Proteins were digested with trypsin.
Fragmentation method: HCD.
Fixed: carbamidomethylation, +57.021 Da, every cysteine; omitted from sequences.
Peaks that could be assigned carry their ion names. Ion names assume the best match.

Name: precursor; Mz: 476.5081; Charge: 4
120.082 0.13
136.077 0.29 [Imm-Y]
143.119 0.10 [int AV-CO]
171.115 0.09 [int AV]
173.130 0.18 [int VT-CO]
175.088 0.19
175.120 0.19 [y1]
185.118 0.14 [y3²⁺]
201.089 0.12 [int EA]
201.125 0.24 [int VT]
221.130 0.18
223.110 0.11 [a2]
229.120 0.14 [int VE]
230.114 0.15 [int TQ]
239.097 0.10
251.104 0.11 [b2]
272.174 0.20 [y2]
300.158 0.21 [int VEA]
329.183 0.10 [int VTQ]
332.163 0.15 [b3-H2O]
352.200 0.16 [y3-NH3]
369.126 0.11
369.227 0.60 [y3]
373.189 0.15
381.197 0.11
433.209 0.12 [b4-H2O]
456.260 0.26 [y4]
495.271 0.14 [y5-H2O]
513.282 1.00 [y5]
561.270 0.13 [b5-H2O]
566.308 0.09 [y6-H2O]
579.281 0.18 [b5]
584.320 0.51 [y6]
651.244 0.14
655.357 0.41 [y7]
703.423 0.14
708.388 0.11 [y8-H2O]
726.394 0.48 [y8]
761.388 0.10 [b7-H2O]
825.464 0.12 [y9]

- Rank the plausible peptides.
  YSVTQVTVEAVAAAGSPPR
Match confidence: confident
Could also be: n/a

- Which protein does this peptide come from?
  Cadherin-related family member 5 (CDHR5, Q9HBB8), residues 335 to 353.